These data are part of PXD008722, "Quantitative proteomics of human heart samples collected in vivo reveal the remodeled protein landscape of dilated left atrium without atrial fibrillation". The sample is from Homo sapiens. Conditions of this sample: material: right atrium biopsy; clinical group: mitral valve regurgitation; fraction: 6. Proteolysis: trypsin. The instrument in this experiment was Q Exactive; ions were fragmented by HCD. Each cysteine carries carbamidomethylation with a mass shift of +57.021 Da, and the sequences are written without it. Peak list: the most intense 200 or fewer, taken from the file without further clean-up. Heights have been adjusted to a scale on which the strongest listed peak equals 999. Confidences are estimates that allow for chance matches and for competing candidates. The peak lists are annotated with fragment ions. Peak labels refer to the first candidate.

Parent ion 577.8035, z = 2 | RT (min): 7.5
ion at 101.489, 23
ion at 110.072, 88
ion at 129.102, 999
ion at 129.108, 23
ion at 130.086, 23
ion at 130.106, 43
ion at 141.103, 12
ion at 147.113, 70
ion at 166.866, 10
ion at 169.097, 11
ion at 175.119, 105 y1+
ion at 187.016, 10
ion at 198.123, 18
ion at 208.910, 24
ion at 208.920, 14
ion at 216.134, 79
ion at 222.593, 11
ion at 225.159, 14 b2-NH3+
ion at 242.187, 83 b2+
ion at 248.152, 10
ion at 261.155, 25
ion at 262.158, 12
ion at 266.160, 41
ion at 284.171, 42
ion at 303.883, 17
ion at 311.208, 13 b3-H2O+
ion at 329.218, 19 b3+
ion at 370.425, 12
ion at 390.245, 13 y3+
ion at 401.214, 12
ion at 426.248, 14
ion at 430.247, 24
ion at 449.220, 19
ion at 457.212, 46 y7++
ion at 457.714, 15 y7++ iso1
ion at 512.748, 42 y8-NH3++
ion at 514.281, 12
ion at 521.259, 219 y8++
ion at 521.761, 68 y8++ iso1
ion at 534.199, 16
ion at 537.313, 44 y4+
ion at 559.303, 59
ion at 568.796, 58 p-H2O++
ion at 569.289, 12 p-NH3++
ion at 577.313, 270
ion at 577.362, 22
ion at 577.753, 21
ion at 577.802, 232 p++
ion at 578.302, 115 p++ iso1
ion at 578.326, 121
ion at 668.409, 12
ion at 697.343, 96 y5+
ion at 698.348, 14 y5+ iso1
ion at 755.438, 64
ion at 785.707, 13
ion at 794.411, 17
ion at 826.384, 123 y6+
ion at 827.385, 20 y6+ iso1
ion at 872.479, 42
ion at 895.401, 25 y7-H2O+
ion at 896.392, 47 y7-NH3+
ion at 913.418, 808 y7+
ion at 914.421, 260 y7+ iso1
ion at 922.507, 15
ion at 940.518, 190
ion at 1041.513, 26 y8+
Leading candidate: LKSECFSKR (99%)
Mods: only the fixed ones
Chemical formula: C49H83N15O15S
Precursor mass error: +0.9 ppm
Matched intensity: 50%
Bond coverage: 7 of 8
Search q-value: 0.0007
Organism: Homo sapiens
Neutral mass: 1153.592 Da
Apparently also in the isolation window: SKGQSSLALHK [z=2] - 147.11 is y1+, 216.13 is b2+, 284.17 is y2+, 401.21 is b4+, 668.41 is y6+, 755.44 is y7+, 872.48 is b9+, 940.52 is y9+